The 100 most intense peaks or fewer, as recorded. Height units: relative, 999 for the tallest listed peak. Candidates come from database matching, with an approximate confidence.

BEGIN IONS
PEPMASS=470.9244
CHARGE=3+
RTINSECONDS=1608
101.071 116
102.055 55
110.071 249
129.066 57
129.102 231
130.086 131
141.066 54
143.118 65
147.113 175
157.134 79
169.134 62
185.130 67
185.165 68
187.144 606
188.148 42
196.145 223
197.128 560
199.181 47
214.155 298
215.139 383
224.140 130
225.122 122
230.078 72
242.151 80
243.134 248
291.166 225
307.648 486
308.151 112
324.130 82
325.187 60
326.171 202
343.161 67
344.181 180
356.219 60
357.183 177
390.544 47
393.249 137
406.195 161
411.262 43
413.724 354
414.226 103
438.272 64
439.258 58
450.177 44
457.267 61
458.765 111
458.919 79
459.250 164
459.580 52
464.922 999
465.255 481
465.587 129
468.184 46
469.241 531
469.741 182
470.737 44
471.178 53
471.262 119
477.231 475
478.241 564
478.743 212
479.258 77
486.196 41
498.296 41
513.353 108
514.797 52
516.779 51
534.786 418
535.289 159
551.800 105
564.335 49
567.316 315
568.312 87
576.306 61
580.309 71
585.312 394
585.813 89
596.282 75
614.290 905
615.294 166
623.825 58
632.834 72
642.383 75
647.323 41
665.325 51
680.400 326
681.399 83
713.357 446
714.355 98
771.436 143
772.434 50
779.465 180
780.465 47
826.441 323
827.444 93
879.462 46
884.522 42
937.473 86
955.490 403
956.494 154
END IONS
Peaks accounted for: 147.11: y_1 +K, 291.17: y_3 +GS, 406.20: y_4 +D, 477.23: y_5 +A, 614.29: y_6 +H, 307.65: y_6²⁺, 713.36: y_7 +V, 357.18: y_7²⁺, 826.44: y_8 +L, 413.72: y_8²⁺, 955.49: y_9 +E, 478.24: y_9²⁺, 534.79: y_10²⁺ +L, 585.31: y_11²⁺ +T, 390.54: y_11³⁺, 242.15: b_2 +QL, 632.83: b_12²⁺, 129.10: y_1-H2O, 130.09: y_1-NH3, 596.28: y_6-H2O, 937.47: y_9-H2O, 469.24: y_9-H2O²⁺, 576.31: y_11-H2O²⁺, 224.14: b_2-H2O, 225.12: b_2-NH3, 325.19: b_3-H2O, 326.17: b_3-NH3, 438.27: b_4-H2O, 439.26: b_4-NH3, 567.32: b_5-H2O, 680.40: b_6-H2O, 779.47: b_7-H2O, 458.77: b_8-H2O²⁺, 551.80: b_10-H2O²⁺, 580.31: b_11-H2O²⁺, 623.83: b_12-H2O²⁺, 101.07: a_1, 214.16: a_2, 464.92: parent-H2O³⁺, 187.14: int. LT-CO, 197.13: int. LT-H2O, 215.14: int. LT, 243.13: int. LE, 324.13: int. HAD, 344.18: int. TLE, 356.22: int. LEL, 457.27: int. LTLE, 102.06: immonium E, 110.07: immonium H, 188.15: int. LT-CO 13C, 308.15: y_6²⁺ 13C, 414.23: y_8²⁺ 13C, 465.26: parent-H2O³⁺ 13C, 465.59: parent-H2O³⁺ 13C2, 469.74: y_9-H2O²⁺ 13C, 478.74: y_9²⁺ 13C, 535.29: y_10²⁺ 13C, 585.81: y_11²⁺ 13C, 615.29: y_6 13C, 681.40: b_6-H2O 13C, 714.36: y_7 13C, 780.47: b_7-H2O 13C, 827.44: y_8 13C, 956.49: y_9 13C
Proposed sequence: QLTLELVHADGSK
Confidence: confident
Modified residues: none
Calculated monoisotopic mass: 1409.7514 Da
Precursor error: -0.1 ppm
Intensity explained: 85%
Cleavages seen: 10 of 12
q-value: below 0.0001

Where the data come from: The study's record names Cellulophaga lytica and Pseudosulfitobacter pseudonitzschiae. Experimental condition: material: cells from agar colonies; medium: RMAR agar (1.2% agar). Protease used: trypsin. Spectra were recorded on Orbitrap Exploris 480 using HCD fragmentation.